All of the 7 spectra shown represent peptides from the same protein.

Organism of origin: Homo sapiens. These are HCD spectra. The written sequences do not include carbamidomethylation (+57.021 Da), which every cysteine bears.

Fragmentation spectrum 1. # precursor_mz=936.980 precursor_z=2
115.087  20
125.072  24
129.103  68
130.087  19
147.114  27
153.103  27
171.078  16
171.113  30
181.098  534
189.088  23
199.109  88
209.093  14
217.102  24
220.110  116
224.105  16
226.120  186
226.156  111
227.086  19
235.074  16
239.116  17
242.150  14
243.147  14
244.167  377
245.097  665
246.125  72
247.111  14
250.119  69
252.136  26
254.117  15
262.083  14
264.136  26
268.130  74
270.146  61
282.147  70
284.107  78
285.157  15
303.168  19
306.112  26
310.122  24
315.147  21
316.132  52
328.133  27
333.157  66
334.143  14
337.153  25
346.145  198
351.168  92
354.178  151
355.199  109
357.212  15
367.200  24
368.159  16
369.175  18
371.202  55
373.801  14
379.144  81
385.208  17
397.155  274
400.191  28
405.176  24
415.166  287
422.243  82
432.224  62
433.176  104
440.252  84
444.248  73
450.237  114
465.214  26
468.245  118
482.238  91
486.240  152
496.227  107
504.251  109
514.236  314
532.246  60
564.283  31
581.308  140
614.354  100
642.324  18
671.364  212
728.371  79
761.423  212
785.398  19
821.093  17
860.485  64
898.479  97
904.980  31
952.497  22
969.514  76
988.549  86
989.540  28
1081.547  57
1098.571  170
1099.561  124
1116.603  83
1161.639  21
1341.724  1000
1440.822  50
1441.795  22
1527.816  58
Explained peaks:
y1: 147.11
y2: 244.17
y4: 444.25
y6: 614.35
y7: 761.42
y8: 860.49
y9: 988.55
y10: 1116.60
y12: 1341.72
y12²⁺: 671.36
y14: 1527.82
b2: 245.10
b3: 346.15
b4: 433.18
b5: 532.25
y1-H2O: 129.10
y1-NH3: 130.09
y2-H2O: 226.16
y3-H2O: 355.20
b2-CH4SO: 181.10
b2-H2O: 227.09
b3-CH4SO: 282.15
b3-H2O: 328.13
b4-CH4SO: 369.18
b4-H2O: 415.17
b5-CH4SO: 468.25
b5-H2O: 514.24
a2: 217.10
a5: 504.25
parent-CH4SO²⁺: 904.98
int TS-H2O: 171.08
int GL: 171.11
int TS: 189.09
int PT: 199.11
int PQ: 226.12
int GLA: 242.15
int PQQ: 354.18
int PTSV: 385.21
int QVFG: 432.22
int PQQQ: 482.24
int PQQQV: 581.31
int PQQQVF: 728.37
Best hit: M[Oxidation]PTSVPQQQVFGLAEPK (99%)

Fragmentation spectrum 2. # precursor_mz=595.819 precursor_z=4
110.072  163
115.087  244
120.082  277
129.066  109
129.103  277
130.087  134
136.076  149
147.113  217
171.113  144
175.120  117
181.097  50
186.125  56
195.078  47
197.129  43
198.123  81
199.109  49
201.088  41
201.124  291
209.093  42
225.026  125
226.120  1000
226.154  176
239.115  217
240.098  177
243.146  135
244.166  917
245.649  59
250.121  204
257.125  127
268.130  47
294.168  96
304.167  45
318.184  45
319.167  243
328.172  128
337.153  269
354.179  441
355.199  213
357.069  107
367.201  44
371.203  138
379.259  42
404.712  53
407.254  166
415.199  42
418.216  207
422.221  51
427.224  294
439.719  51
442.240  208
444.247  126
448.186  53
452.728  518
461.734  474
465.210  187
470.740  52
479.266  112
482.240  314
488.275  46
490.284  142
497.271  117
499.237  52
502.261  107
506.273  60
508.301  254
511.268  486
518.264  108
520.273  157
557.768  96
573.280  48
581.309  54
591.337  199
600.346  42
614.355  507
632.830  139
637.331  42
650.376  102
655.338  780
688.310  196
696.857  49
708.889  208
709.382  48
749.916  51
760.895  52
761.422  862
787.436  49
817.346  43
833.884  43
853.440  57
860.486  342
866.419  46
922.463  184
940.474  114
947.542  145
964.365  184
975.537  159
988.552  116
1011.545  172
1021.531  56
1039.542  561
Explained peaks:
y1: 147.11
y2: 244.17
y4: 444.25
y6: 614.36
y7: 761.42
y8: 860.49
y9: 988.55
b2: 294.17
b3: 407.25
b4: 508.30
b5: 655.34
b5²⁺: 328.17
b7: 853.44
b7²⁺: 427.22
b8: 940.47
b8²⁺: 470.74
b9: 1039.54
b9²⁺: 520.27
b11²⁺: 632.83
b11³⁺: 422.22
b12²⁺: 696.86
b13²⁺: 760.90
y1-H2O: 129.10
y1-NH3: 130.09
y3-H2O: 355.20
b4-H2O²⁺: 245.65
b5-CH4SO: 591.34
b5-H2O: 637.33
b5-H2O²⁺: 319.17
b7-H2O²⁺: 418.22
b8-H2O: 922.46
b8-H2O²⁺: 461.73
b9-CH4SO: 975.54
b9-H2O: 1021.53
b9-H2O²⁺: 511.27
a3: 379.26
a9: 1011.55
int GL: 171.11
int PT-H2O: 181.10
int VP: 197.13
int PQ-CO: 198.12
int PT: 199.11
int AE: 201.09
int PQ: 226.12
int QQ: 257.13
int VFG: 304.17
int FGL: 318.18
int PQQ: 354.18
int PQQQ: 482.24
int HITM[Oxidation]: 499.24
int PQQQV: 581.31
imm. H: 110.07
imm. F: 120.08
Best hit: RHITM[Oxidation]PTSVPQQQVFGLAEPK (99%)

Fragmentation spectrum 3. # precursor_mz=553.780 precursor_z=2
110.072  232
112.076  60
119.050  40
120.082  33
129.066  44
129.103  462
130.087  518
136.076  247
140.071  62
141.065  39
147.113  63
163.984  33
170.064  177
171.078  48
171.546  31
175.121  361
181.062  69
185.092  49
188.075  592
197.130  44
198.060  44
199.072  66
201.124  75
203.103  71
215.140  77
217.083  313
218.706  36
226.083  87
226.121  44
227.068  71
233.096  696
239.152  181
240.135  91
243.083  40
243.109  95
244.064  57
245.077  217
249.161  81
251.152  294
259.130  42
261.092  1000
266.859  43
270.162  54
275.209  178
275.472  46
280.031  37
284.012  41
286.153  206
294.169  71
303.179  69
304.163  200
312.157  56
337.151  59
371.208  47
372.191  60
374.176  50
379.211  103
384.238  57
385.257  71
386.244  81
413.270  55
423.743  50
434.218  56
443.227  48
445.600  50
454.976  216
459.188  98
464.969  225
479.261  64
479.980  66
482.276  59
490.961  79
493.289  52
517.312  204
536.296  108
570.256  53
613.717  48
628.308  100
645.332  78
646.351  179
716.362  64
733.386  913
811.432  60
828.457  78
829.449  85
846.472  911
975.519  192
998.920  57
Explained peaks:
y1: 147.11
y2: 275.21
y4: 517.31
y5: 646.35
y6: 733.39
y7: 846.47
y7²⁺: 423.74
y8: 975.52
b2: 261.09
b3: 374.18
y1-H2O: 129.10
y1-NH3: 130.09
y3-H2O: 385.26
y3-NH3: 386.24
y6-NH3: 716.36
y7-H2O: 828.46
y7-NH3: 829.45
y8-H2O²⁺: 479.26
b2-H2O: 243.08
a2: 233.10
int SE-H2O: 199.07
int IS: 201.12
int SE: 217.08
int NQ: 243.11
int NQK: 371.21
int SENQ: 459.19
Best hit: MEISENQKK (99%)

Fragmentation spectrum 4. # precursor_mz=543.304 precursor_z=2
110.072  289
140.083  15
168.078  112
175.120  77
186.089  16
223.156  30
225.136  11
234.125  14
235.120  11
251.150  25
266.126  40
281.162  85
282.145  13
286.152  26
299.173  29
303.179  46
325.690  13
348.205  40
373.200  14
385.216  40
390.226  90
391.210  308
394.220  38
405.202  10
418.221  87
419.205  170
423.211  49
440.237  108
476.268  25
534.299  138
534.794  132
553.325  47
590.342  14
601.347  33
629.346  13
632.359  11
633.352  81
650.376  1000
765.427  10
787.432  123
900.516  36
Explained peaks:
y1: 175.12
y2: 303.18
y3: 440.24
y4: 553.33
y5: 650.38
y5²⁺: 325.69
y6: 787.43
y6²⁺: 394.22
y7: 900.52
b2: 186.09
b3: 299.17
y2-NH3: 286.15
y3-NH3: 423.21
y5-NH3: 633.35
b2-H2O: 168.08
b3-H2O: 281.16
b3-NH3: 282.15
b4-H2O: 418.22
b4-NH3: 419.21
b6-NH3: 629.35
b7-H2O: 765.43
parent-H2O²⁺: 534.30
parent-NH3²⁺: 534.79
int LH-CO: 223.16
int HP: 235.12
int LH: 251.15
int HQ: 266.13
int LHP: 348.21
imm. H: 110.07
Best hit: QGLHPIHQR (99%)

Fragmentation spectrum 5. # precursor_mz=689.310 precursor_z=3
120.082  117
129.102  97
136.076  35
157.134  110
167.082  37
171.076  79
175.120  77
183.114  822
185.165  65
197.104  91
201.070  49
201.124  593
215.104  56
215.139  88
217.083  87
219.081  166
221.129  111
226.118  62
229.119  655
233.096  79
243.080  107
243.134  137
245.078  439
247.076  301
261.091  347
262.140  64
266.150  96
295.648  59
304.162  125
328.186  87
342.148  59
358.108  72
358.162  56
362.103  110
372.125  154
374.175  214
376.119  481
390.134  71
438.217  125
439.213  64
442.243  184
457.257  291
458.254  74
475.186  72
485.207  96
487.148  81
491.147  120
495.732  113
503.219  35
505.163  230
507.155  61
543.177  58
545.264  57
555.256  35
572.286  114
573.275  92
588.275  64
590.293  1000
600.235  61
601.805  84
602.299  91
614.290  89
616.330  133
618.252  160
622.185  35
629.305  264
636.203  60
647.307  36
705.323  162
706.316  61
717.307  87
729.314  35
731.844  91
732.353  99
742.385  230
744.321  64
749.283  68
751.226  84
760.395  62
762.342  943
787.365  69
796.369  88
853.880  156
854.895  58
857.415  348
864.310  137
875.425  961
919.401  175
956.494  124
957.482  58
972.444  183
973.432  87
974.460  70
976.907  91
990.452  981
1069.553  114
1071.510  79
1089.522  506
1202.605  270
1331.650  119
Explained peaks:
y2: 262.14
y5: 590.29
y5²⁺: 295.65
y6: 705.32
y7: 762.34
y8: 875.43
y8²⁺: 438.22
y9: 990.45
y9²⁺: 495.73
y10: 1089.52
y10²⁺: 545.26
y11: 1202.61
y11²⁺: 601.81
y12: 1331.65
y13²⁺: 731.84
y14²⁺: 796.37
y15²⁺: 853.88
y16²⁺: 919.40
y17²⁺: 976.91
b2: 229.12
b4: 475.19
b7: 864.31
y5-H2O: 572.29
y7-H2O: 744.32
y8-H2O: 857.42
y9-H2O: 972.44
y9-NH3: 973.43
y10-H2O: 1071.51
y14-H2O²⁺: 787.37
b3-H2O: 342.15
a2: 201.12
int VD: 215.10
int EL-CO: 215.14
int DE-CO: 217.08
int DM-CO: 219.08
int EM-CO: 233.10
int EM-H2O: 243.08
int EL: 243.13
int DE: 245.08
int DM: 247.08
int EM: 261.09
int LVD: 328.19
int MDE-H2O: 358.11
int DMD: 362.10
int EME-H2O: 372.13
int MEL: 374.18
int MDE: 376.12
int EME: 390.13
int GRDK: 457.26
int DMDE: 491.15
int EMEL: 503.22
int DEME: 505.16
Best hit: LDMDEMELVDLGDGRDKD (99%)

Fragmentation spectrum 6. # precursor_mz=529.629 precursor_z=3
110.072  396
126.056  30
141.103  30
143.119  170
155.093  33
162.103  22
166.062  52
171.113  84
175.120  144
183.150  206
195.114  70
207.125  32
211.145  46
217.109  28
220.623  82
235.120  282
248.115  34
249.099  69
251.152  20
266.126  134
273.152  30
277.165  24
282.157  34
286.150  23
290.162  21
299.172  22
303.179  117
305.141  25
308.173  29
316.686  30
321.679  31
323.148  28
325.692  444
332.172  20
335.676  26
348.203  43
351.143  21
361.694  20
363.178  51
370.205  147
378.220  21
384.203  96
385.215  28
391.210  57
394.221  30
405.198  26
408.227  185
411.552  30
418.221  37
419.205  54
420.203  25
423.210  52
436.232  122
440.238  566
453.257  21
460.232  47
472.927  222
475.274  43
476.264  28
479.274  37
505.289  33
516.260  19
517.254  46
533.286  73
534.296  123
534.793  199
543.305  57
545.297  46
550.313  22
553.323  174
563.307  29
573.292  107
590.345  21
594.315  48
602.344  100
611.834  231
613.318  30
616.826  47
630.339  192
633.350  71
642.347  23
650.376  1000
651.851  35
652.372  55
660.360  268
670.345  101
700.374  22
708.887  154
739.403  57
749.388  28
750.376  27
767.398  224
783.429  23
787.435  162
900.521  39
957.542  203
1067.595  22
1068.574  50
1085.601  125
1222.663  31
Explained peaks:
y1: 175.12
y2: 303.18
y3: 440.24
y3²⁺: 220.62
y4: 553.32
y4²⁺: 277.17
y5: 650.38
y5²⁺: 325.69
y6: 787.44
y6²⁺: 394.22
y7: 900.52
y8: 957.54
y8²⁺: 479.27
y9: 1085.60
y9²⁺: 543.31
y10: 1222.66
y10²⁺: 611.83
y11²⁺: 660.36
y12²⁺: 708.89
y12³⁺: 472.93
b2: 171.11
b6: 630.34
y2-NH3: 286.15
y3-NH3: 423.21
y5-NH3: 633.35
y9-NH3: 1068.57
y9-NH3²⁺: 534.79
y11-NH3²⁺: 651.85
y12-NH3²⁺: 700.37
a2: 143.12
a6: 602.34
int PI-CO: 183.15
int PP: 195.11
int PH-CO: 207.13
int PI: 211.15
int PH: 235.12
int LH: 251.15
int HQ: 266.13
int QGL: 299.17
int GLH: 308.17
int HQG: 323.15
int PPH: 332.17
int LHP: 348.20
int PHQ: 363.18
int PHQG: 420.20
int HQGL: 436.23
int PPHQ: 460.23
int PIHQ: 476.26
int PPHQG: 517.25
int PHQGL: 533.29
int PHQGLH: 670.35
imm. H: 110.07
Best hit: VAPPHQGLHPIHQR (99%)

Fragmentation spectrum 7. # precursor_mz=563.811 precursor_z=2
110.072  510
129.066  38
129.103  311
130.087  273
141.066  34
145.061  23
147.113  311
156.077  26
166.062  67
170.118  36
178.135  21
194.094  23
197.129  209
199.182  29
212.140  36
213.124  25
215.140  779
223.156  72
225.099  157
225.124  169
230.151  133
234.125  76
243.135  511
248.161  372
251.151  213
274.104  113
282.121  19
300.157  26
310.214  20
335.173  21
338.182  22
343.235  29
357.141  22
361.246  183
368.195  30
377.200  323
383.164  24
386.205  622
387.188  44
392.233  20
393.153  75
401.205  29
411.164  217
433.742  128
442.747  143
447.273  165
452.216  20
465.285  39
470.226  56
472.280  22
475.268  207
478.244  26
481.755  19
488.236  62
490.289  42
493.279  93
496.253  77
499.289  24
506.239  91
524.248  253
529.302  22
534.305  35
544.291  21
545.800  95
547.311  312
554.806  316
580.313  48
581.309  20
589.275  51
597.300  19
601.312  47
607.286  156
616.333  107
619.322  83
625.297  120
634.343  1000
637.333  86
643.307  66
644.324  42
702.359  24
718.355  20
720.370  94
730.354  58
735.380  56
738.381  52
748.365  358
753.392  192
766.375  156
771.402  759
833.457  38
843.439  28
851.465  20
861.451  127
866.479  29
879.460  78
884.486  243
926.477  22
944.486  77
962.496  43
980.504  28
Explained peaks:
y1: 147.11
y2: 248.16
y3: 361.25
y4: 490.29
y5: 547.31
y6: 634.34
y7: 771.40
y7²⁺: 386.21
y8: 884.49
y8²⁺: 442.75
y9²⁺: 499.29
b2: 243.14
b4: 493.28
b5: 580.31
b6: 637.33
b7: 766.38
b8: 879.46
b9: 980.50
y1-H2O: 129.10
y1-NH3: 130.09
y2-H2O: 230.15
y3-H2O: 343.24
y4-H2O: 472.28
y5-H2O: 529.30
y6-H2O: 616.33
y7-H2O: 753.39
y7-H2O²⁺: 377.20
y8-H2O: 866.48
y8-H2O²⁺: 433.74
b2-H2O: 225.12
b4-H2O: 475.27
b6-H2O: 619.32
b7-H2O: 748.37
b8-H2O: 861.45
b9-H2O: 962.50
b9-H2O²⁺: 481.76
a2: 215.14
a4: 465.29
a7: 738.38
a8: 851.47
parent-H2O²⁺: 554.81
int SG: 145.06
int IH-CO: 223.16
int HS: 225.10
int IH: 251.15
int SGE: 274.10
int HSG: 282.12
int GEL: 300.16
int IHS: 338.18
int SGEL: 387.19
int GELT: 401.21
int HSGE: 411.16
imm. H: 110.07
Best hit: ELIHSGELTK (99%)

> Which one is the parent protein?
Spermatogenesis-associated protein 13 (SPATA13, Q96N96).

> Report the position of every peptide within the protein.
ELIHSGELTK (455-464), LDMDEMELVDLGDGRDKD (502-519), MEISENQKK (571-579), VAPPHQGLHPIHQR (601-614), QGLHPIHQR (606-614), RHITMPTSVPQQQVFGLAEPK (614-634), MPTSVPQQQVFGLAEPK (618-634).

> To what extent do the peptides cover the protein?
The sequence coverage is 71 of 652 residues, equal to 11%.